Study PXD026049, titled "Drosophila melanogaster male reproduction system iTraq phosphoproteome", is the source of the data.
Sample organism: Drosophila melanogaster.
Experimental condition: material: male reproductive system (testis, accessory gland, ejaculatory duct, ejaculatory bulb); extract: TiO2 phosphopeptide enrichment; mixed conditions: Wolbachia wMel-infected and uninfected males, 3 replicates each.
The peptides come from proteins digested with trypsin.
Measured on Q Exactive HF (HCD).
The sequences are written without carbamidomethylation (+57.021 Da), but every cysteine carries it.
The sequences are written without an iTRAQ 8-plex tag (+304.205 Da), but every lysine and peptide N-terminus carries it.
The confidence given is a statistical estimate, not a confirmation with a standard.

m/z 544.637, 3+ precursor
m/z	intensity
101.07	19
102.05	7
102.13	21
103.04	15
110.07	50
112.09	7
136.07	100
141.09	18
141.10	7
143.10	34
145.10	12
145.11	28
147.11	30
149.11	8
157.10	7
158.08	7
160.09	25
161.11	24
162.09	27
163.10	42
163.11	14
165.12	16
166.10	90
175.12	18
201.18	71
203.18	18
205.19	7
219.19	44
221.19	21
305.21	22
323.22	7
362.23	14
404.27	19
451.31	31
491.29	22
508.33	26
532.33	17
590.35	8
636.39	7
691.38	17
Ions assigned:
y1 451.31
y2 508.33
y4 636.39
b1 491.29
b2 590.35
imm(Q) 101.07
imm(Y) 136.07
tag ion 305.21
Best hit: WVDQYGAGK
Certainty: very strong, 99%
Elemental formula: C61[13C]14H114N18[15N]2O20; Calculated monoisotopic mass: 1630.8929 Da; Explained intensity: 24%; Bonds covered: 5 of 8; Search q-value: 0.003; Protein match: Trifunctional enzyme subunit alpha, mitochondrial (Mtpalpha, Q9V397); Residues: 733-741; Species: Drosophila melanogaster; Residues whose order the peaks leave open: D3-Y5, G6-A7